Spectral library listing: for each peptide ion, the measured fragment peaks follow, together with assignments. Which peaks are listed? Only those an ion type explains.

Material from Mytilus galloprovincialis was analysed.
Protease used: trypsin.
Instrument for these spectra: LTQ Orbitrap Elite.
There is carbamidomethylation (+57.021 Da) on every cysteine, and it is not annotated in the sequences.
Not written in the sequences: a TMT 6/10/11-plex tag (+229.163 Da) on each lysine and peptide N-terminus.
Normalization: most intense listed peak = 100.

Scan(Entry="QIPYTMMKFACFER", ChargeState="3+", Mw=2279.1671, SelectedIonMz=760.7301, Mz=[104.053,120.081,136.075,158.092,175.119,230.170,287.135,330.233,344.160,358.228,362.170,443.318,471.312,611.256,682.298,721.390,731.427,829.365,832.471,981.503,1317.648,1448.693,1809.863], i=[4,15,5,5,30,89,4,44,5,100,16,13,42,5,9,4,7,8,5,5,4,5,33], label=["Imm-M","Imm-F","Imm-Y","y1-NH3","y1","cleaved tag","y2-NH3","a1","int PYT-H2O","b1","int PYT","a2","b2","y4","y5","int TMMK","b4","y6","b5","int PYTMMK","y8","y9","y12"])
Assignment confidence: 99%

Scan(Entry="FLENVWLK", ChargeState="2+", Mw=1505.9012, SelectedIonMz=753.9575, Mz=[120.081,159.092,230.170,349.244,357.177,376.275,377.238,462.327,489.360,490.323,591.369,619.365,675.439,705.412,733.408,774.508,804.482,832.476,888.544,1018.546], i=[9,14,100,21,5,23,39,6,19,20,7,28,22,8,54,5,19,26,3,7], label=["Imm-F","Imm-W","cleaved tag","a1","int LEN","y1","b1","a2","y2","b2","a3","b3","y3","a4","b4","y4","a5","b5","y5","b6"])
Assignment confidence: 99%

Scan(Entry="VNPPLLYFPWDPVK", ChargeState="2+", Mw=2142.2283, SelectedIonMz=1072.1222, Mz=[120.080,136.076,230.170,301.244,308.197,309.155,324.228,329.239,376.276,399.167,415.286,421.282,443.281,475.342,487.289,496.217,540.334,572.397,584.343,687.422,722.473,750.472,835.559,863.551,970.557,1026.609,1117.620], i=[6,7,100,31,17,6,7,35,29,15,13,22,51,5,4,4,12,96,9,11,8,15,4,12,13,6,4], label=["Imm-F","Imm-Y","cleaved tag","a1","int PPL","int NPP","int PLL","b1","y1","int PWD","a2","int PPLL","b2","y2","int PLLY","int PWDP","b3","y3","int PPLLY","y4","a5","b5","a6","b6","y6","b7","y7"])
Assignment confidence: 99%

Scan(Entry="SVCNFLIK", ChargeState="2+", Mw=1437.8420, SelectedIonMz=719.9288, Mz=[120.081,133.043,230.170,289.207,317.202,376.275,388.275,416.270,422.150,489.359,548.307,576.301,602.444,662.349,690.343,749.511,809.417,837.413,863.548,922.503,950.497], i=[11,4,100,14,30,34,12,14,7,17,7,15,13,11,33,8,26,27,4,7,20], label=["Imm-F","Imm-C(cam)","cleaved tag","a1","b1","y1","a2","b2","int CNF","y2","a3","b3","y3","a4","b4","y4","a5","b5","y5","a6","b6"])
Assignment confidence: 99%